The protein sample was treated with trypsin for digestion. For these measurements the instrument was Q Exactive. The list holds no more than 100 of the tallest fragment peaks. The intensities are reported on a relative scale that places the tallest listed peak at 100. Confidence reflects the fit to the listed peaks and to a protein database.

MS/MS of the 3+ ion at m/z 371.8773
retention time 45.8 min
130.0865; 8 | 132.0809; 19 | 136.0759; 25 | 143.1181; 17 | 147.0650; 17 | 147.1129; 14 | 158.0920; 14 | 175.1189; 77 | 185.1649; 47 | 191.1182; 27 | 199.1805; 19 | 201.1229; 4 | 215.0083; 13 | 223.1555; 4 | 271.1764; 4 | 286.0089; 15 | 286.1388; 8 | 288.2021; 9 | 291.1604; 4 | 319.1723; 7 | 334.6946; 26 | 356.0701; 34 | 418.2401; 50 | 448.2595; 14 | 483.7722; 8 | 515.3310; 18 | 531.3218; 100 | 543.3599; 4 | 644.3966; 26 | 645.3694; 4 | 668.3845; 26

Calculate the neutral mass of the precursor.
1112.610 Da, from (m/z − 1.00728) × 3.

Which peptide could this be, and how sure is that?
FAGGLHIVSGR
How sure: 0.99

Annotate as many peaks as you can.
175.1189: y1
319.1723: y3
418.2401: y4
531.3218: y5
668.3845: y6
334.6946: y6 2+
448.2595: y9 2+
483.7722: y10 2+
158.0920: y1-NH3
191.1182: a2

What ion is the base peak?
You are looking at y5 at m/z 531.3218, which corresponds to the last 5 residues (IVSGR), charge 1+.

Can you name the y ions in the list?
y1, y3, y4, y5, y6, y9 and y10.